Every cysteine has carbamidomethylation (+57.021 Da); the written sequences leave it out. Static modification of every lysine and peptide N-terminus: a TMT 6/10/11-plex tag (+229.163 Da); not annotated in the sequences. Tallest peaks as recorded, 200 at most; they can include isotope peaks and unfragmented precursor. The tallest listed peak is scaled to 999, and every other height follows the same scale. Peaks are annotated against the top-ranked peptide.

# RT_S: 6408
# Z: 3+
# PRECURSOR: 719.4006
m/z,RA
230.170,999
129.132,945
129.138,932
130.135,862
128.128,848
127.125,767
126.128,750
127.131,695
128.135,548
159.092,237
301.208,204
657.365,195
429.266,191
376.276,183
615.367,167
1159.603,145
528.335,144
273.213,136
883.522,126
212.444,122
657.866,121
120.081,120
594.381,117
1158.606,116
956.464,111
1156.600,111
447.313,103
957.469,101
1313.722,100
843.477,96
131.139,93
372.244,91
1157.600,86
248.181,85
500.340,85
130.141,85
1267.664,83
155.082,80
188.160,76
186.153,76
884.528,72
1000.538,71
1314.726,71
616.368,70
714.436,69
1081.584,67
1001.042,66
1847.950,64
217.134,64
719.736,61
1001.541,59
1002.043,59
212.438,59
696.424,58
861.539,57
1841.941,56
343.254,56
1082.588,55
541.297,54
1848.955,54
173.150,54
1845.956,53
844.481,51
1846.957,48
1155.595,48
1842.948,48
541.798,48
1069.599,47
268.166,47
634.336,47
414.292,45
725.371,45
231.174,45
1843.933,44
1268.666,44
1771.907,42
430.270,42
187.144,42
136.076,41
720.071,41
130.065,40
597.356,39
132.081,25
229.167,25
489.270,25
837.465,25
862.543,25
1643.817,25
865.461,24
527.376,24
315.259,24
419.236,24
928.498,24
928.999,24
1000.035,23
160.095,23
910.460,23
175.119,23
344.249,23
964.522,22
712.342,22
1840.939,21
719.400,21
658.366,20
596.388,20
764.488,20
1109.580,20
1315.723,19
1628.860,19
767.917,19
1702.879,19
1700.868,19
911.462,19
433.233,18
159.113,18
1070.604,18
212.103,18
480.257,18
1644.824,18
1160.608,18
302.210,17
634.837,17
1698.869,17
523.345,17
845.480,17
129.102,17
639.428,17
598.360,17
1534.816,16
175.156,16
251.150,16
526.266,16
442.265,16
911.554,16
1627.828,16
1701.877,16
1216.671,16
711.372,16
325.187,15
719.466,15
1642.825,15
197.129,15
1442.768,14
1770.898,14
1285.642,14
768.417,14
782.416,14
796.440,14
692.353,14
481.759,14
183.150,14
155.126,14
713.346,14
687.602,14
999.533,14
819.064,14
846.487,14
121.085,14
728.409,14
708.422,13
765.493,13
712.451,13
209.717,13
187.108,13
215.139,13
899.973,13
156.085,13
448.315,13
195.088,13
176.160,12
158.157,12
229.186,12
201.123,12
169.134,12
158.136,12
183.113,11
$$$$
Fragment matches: -
Candidate: unknown
Observed mass: 2155.180 Da

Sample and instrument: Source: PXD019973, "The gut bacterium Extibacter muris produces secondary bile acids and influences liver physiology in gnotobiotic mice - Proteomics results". Sample origin: Mus musculus. Sample details: material: liver. Proteins were digested with trypsin. Source instrument: Q Exactive HF.